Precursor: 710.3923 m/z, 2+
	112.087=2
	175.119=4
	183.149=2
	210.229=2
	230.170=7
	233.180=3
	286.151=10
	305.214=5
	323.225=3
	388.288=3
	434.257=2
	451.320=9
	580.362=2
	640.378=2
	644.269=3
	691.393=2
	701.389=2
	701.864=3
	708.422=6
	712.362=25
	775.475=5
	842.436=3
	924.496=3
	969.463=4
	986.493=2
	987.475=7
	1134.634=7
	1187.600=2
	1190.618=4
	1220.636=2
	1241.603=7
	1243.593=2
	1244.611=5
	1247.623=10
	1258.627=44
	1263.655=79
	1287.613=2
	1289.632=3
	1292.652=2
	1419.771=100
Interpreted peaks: 1419.771 is prec+ | 712.362 is b6+ | 286.151 is b2+ | 451.320 is y1+ | 1134.634 is y7+ | 708.422 is y3+ | 305.214 is intact tag | 969.463 is b8+ | 924.496 is y5+ | 691.393 is y3-NH3+ | 580.362 is y2+ | 112.087 is imm. R-NH3 | 701.389 is prec-H2O++
Putative peptide: (+42.01)-SRPLTDQEK(+304.21)
Confidence in the match: very high, 99%
Next best: -
Monoisotopic mass: 1418.7690 Da
Mass error: +0.7 ppm
Cleavages seen: 5 of 8
Residues the ladder does not order: S1-R2, P3-L4, T5-D6

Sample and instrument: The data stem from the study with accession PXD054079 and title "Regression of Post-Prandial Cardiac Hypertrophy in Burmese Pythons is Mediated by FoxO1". The specimen is from Python bivittatus. Recorded for this sample: material: heart ventricle tissue; mixed: pooled feeding timepoints (TMT multiplex). Digested with trypsin. Mass spectrometer: Q Exactive HF-X. Note that fragments of known charge are reported as if singly charged.